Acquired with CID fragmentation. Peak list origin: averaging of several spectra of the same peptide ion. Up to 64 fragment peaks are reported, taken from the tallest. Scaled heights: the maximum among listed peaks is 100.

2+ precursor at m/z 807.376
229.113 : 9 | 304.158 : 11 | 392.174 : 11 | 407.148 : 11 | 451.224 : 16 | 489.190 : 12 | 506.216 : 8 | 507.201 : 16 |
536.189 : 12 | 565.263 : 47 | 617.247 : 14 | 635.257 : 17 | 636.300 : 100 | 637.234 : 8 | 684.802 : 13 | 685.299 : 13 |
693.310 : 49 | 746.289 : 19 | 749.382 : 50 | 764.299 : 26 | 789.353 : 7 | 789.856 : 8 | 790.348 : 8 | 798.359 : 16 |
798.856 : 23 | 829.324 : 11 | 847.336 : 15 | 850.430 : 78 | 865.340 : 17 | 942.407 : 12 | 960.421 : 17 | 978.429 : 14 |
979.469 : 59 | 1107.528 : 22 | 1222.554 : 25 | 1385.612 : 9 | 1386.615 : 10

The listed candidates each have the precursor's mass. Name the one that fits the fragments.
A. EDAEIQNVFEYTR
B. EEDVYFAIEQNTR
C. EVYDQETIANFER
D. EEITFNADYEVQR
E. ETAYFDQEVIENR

C - EVYDQETIANFER. Matched b and y ion counts: 0 for A, 0 for B, 18 for C, 0 for D and 0 for E.

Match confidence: 99%
Marked peaks:
636.30: y5+
850.43: y7+
979.47: y8+
749.38: y6+
693.31: y11++
565.26: y4+
764.30: b6+
1222.55: y10+
798.86: precursor-NH3++
1107.53: y9+
746.29: b6-H2O+
635.26: b5+
865.34: b7+
960.42: b8-H2O+
507.20: b4+
798.36: precursor-H2O++
451.22: y3+
847.34: b7-H2O+
978.43: b8+
617.25: b5-H2O+
685.30: y11-NH3++ 13C
684.80: y11-NH3++
489.19: b4-H2O+
536.19: internal YDQE
407.15: internal YDQ
392.17: b3+
304.16: y2+
1386.62: y11+ 13C
1385.61: y11+
229.11: b2+
506.22: internal VYDQ